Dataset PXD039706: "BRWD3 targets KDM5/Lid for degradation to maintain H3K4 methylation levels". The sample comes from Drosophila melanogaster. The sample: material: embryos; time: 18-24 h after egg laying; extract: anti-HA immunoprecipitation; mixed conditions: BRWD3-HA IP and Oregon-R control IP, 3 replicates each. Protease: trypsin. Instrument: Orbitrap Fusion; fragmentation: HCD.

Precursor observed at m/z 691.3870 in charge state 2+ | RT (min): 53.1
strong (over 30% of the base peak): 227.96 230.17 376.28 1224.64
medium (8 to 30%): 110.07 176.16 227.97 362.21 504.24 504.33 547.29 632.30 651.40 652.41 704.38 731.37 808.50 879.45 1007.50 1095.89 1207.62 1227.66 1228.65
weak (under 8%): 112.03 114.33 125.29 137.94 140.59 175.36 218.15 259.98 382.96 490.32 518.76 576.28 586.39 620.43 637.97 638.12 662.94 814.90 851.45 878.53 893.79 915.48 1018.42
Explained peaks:
  230.17 cleaved tag
  362.21 a1
  376.28 y1
  504.24 b2
  504.33 y2
  547.29 a3
  632.30 b4
  651.40 y3
  731.37 b5
  878.53 y6
Candidate peptides:
1. [+229.1629]-C[+57.0215]NAGVFQK[+229.1629]	99%
Mods: a TMT 6/10/11-plex tag on the N-terminus, carbamidomethylation on C1 and a TMT 6/10/11-plex tag on K8
Calculated monoisotopic mass: 1380.7590 Da
Error: +0.4 ppm
Explained intensity: 37%
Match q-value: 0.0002
From protein: Centrosomal protein 135kDa, isoform B (Cep135, M9MSL4)
Location: 182-189
Residues the ladder does not order: C1-N2, A3-G4